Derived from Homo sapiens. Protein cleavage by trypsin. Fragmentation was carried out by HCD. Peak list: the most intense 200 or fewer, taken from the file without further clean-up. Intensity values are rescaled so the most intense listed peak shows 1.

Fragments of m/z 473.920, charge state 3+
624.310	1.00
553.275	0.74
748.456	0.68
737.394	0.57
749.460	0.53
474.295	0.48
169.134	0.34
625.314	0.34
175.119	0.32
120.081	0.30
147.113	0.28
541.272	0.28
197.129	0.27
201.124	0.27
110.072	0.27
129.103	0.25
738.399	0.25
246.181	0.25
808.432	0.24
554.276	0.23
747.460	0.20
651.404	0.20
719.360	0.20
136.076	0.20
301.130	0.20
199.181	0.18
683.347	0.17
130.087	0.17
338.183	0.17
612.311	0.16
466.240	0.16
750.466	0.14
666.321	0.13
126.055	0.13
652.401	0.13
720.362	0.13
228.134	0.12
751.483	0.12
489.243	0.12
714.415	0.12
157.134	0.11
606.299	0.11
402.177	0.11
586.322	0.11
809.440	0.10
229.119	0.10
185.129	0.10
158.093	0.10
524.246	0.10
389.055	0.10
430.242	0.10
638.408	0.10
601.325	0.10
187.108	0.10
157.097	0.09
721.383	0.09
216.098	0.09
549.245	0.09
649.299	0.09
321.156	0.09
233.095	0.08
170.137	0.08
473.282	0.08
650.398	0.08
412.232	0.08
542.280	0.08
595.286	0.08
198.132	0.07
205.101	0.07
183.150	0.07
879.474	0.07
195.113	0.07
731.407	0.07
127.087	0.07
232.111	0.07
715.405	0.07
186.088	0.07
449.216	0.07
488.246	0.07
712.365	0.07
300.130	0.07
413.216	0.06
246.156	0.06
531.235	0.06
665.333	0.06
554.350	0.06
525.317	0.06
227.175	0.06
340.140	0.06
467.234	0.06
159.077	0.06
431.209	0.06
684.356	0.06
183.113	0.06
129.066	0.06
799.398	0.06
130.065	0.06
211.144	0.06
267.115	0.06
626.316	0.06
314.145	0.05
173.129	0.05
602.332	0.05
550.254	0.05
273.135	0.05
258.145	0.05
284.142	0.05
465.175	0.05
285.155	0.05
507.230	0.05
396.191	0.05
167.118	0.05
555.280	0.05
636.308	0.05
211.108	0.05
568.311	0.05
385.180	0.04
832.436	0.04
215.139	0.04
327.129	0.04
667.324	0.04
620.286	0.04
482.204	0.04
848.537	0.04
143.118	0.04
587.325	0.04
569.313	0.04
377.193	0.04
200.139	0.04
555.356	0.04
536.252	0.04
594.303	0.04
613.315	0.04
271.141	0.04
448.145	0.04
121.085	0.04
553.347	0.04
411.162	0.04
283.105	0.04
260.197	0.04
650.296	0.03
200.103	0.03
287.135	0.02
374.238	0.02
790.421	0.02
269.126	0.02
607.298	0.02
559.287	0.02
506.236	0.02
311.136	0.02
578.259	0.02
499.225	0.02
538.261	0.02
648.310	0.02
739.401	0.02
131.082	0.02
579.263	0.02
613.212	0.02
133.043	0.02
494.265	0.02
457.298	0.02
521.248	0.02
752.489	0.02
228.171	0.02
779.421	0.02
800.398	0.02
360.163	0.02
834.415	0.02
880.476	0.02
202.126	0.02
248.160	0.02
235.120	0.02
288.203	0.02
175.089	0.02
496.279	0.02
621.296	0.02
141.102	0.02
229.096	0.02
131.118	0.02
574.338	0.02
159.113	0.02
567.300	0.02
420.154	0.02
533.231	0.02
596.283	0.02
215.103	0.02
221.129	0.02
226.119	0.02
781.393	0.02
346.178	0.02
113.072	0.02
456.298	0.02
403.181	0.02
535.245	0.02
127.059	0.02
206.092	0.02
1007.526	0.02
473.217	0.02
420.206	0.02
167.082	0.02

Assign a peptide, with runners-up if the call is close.
LNGQQAALASQYR (confidence 90%)

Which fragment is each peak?
136.076 Imm-Y, 158.093 y1-NH3, 175.119 y1, 200.139 a2, 211.108 b2-NH3, 228.134 b2, 269.126 internal-ASQ-H2O, 271.141 internal-QAA, 285.155 b3, 287.135 internal-ASQ, 300.130 internal-NGQ, 314.145 internal-GQQ, 321.156 y2-NH3, 338.183 y2, 385.180 internal-GQQA, 396.191 b4-NH3, 413.216 b4, 449.216 y3-NH3, 466.240 y3, 524.246 b5-NH3, 536.252 y4-NH3, 541.272 b5, 542.280 b5 13C, 553.275 y4, 554.276 y4 13C, 555.280 y4 13C2, 559.287 y10-H2O²⁺, 594.303 b6-H2O, 595.286 b6-NH3, 606.299 y5-H2O, 607.298 y5-H2O 13C, 612.311 b6, 613.315 b6 13C, 624.310 y5, 625.314 y5 13C, 626.316 y5 13C2, 665.333 b7-H2O, 666.321 b7-NH3, 667.324 b7-NH3 13C, 683.347 b7, 684.356 b7 13C, 737.394 y6, 738.399 y6 13C, 739.401 y6 13C2, 790.421 y7-H2O, 808.432 y7, 809.440 y7 13C, 879.474 y8, 880.476 y8 13C, 1007.526 y9